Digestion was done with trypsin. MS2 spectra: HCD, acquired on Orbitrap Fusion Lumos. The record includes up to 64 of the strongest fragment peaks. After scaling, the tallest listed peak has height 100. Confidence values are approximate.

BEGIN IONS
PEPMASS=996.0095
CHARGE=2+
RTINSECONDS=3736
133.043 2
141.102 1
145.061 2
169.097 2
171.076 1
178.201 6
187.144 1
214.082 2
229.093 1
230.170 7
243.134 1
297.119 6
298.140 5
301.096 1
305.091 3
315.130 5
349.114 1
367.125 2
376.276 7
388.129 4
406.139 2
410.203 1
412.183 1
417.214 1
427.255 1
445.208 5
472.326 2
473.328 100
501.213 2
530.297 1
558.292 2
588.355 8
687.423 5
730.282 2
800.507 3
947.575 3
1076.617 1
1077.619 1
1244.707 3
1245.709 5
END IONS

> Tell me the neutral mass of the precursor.
Take the m/z, subtract 1.00728, multiply what remains by 2, and you get 1990.004 Da.

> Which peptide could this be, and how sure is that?
- SGC[Carbamidomethyl]TINNPAEFIVDPK[TMT6plex] 99%

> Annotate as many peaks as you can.
* 473.328 = y2
* 588.355 = y3
* 376.276 = y1
* 230.170 = tag ion
* 445.208 = PAEF internal
* 298.140 = PAE internal
* 687.423 = y4
* 388.129 = b4-H2O
* 947.575 = y6
* 305.091 = b3
* 800.507 = y5
* 1244.707 = y9
* 133.043 = imm(C(cam))
* 501.213 = b5-H2O
* 406.139 = b4
* 169.097 = PA internal
* 730.282 = b7-NH3
* 145.061 = b2
* 558.292 = PAEFI internal
* 1077.619 = y7+i
* 229.093 = NN internal
* 1076.617 = y7
* 141.102 = PA-CO internal
* 412.183 = NPAE internal

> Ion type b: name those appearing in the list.
b2, b3 and b4.

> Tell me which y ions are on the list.
y1, y2, y3, y4, y5, y6, y7 and y9.